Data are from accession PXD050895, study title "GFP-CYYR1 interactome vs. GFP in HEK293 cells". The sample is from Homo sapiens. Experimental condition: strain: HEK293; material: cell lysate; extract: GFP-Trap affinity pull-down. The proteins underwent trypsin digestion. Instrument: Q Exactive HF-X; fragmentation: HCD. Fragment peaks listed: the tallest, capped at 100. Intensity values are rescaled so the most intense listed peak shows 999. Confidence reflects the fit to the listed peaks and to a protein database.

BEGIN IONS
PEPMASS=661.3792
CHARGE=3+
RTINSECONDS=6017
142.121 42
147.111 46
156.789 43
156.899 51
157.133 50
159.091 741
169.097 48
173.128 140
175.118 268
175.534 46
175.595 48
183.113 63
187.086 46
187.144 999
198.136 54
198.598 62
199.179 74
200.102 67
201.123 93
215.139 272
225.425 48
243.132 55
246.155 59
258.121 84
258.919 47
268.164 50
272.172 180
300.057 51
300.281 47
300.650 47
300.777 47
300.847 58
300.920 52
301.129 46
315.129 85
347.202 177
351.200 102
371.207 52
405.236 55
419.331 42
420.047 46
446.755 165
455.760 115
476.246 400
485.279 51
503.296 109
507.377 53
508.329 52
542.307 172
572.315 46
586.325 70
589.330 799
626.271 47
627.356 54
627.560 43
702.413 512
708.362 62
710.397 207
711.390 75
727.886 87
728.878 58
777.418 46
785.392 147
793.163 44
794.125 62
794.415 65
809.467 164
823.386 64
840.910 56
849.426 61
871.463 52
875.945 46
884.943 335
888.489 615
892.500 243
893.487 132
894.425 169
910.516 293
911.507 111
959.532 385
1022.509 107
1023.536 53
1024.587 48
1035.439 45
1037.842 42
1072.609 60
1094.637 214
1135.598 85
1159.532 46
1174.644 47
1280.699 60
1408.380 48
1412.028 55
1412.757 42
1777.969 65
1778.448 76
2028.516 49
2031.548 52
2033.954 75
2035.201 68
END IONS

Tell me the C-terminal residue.
Arginine, R.

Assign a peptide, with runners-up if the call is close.
KWNLPAVTIAWLLETAR - 0.99

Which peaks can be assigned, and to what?
187.144  internal TI-CO
589.330  y5+
159.091  imm W
888.489  y7+
702.413  y6+
476.246  y4+
959.532  y8+
910.516  b8+
215.139  internal TI
175.118  y1+
892.500  b8-H2O+
1094.637  b10+
710.397  b6+
347.202  y3+
542.307  b4+
446.755  b8-H2O++
809.467  b7+
173.128  internal VT-CO
893.487  b8-NH3+
455.760  b8++
503.296  b9-H2O++
201.123  internal VT
258.121  internal AW
183.113  internal VT-H2O
1072.609  y9+
1280.699  b11+
246.155  y2+
243.132  internal LE
405.236  b7++
371.207  internal IAW
871.463  y7-NH3+
268.164  internal PAV
169.097  internal PA
301.129  internal WN

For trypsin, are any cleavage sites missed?
Yes: after K1 (1 in all).